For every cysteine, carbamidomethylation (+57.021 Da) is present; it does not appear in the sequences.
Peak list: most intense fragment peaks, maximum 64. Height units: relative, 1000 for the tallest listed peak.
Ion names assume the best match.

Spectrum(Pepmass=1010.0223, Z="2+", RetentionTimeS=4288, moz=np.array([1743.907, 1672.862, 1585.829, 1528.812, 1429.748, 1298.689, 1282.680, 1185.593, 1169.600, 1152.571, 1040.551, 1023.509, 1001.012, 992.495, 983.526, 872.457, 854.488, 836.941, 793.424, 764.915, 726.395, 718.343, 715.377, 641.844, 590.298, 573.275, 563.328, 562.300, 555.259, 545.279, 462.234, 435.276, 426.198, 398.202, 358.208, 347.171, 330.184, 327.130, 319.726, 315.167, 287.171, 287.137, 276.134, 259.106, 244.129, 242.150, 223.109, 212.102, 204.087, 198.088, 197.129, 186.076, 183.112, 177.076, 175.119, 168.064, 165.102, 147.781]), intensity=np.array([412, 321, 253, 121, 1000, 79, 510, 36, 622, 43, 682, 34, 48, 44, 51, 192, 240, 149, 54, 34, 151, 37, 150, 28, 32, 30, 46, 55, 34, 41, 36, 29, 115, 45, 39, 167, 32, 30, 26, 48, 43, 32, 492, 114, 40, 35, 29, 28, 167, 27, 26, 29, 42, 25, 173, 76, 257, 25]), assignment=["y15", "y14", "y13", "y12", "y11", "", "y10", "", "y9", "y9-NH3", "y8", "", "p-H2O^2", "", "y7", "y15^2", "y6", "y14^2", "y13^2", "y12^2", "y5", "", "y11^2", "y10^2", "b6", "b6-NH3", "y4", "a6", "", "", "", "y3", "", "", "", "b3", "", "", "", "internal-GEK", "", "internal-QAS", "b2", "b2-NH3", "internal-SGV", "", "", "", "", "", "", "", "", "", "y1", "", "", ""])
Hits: {"FQASGVFLEGEKYQFLR": "confident, 99%"}
Theoretical neutral mass: 2018.0262 Da
Precursor error: +1.9 ppm
Bonds covered: 14 of 16
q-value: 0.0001
Species: Dreissena polymorpha
Stretches of unproven order: F1-Q2, F15-L16

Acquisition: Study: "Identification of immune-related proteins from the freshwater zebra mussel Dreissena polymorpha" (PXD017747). The sample analysed here came from Dreissena polymorpha. Protease used: trypsin. Mass spectrometer: Q Exactive HF.